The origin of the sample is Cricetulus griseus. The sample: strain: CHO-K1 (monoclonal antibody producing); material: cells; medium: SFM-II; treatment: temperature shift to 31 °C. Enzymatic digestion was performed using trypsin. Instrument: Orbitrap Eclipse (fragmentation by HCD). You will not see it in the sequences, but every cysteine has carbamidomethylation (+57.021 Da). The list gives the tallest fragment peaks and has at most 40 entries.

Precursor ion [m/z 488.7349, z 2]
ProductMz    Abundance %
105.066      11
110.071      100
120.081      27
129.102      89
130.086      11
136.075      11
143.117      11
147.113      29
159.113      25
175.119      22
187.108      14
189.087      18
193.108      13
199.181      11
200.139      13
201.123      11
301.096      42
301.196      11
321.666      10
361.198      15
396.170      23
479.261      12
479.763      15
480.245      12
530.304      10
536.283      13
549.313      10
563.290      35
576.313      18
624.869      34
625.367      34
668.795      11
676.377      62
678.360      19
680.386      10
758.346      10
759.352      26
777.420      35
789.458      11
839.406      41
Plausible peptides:
1. HM[Dioxidation]LPSGFR (prob. 90%)
Elemental formula: C42H65N13O12S
Precursor error: -4.5 ppm
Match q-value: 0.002
Precursor neutral mass: 975.455 Da
Order not shown by the fragments: P4-F7
Annotation: 110.071: immonium H; 120.081: immonium F; 175.119: y1; 301.096: b2; 361.198: y3-H2O; 396.170: b3-H2O; 563.290: y5; 676.377: y6; 839.406: y7